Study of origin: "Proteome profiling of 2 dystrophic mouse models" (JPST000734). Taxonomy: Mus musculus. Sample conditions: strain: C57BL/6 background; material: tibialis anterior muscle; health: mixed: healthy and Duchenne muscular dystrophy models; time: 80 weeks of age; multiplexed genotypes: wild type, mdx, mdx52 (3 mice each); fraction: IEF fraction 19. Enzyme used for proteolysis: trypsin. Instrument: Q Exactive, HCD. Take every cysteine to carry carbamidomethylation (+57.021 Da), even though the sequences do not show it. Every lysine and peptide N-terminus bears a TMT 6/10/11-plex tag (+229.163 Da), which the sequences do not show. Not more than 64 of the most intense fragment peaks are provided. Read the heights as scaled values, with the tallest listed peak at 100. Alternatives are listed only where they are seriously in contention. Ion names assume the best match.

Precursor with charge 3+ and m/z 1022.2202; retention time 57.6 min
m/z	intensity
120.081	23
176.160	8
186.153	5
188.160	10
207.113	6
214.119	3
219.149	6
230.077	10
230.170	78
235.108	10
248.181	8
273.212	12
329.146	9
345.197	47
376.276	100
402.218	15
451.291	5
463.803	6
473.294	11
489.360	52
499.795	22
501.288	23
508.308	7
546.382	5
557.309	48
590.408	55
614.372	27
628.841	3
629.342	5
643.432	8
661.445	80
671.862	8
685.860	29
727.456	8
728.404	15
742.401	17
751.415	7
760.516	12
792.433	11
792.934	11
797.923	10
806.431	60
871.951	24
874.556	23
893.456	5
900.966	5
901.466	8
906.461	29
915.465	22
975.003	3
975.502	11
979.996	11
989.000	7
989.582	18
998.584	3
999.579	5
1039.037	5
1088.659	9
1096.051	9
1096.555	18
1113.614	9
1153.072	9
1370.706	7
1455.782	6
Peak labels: 120.08 [imm F], 207.11 [SF-CO internal], 214.12 [NV internal], 230.08 [DN internal], 230.17 [intact tag], 235.11 [SF internal], 329.15 [VDN internal], 345.20 [b1+], 376.28 [y1+], 402.22 [b2+], 473.29 [a3+], 489.36 [y2+], 499.80 [b7++], 501.29 [b3+], 557.31 [b8++], 590.41 [y3+], 614.37 [b4+], 628.84 [b9++], 643.43 [y4-H2O+], 661.45 [y4+], 685.86 [b10++], 727.46 [b5+], 742.40 [b11++], 760.52 [y5+], 797.92 [b12-NH3++], 806.43 [b12++], 871.95 [b13++], 874.56 [y6+], 906.46 [b14-H2O++], 915.47 [b14++], 980.00 [b15-H2O++], 989.00 [b15++], 989.58 [y7+], 998.58 [b7+], 1088.66 [y8+], 1096.05 [b17++], 1096.56 [b17++ isotope], 1113.61 [b8+], 1153.07 [b18++], 1370.71 [b10+]
Candidate sequences:
- DGVLLRDDE[Methyl]NLQMSFVDNVATLK [90%]
Formula: C128[13C]8H224N32[15N]2O43S; Calculated monoisotopic mass: 3063.6316 Da; Error: +2.3 ppm; Share of listed intensity explained: 84%; Source protein: Titin (Ttn, A2ASS6); Organism: Mus musculus; Order not shown by the fragments: R6-D7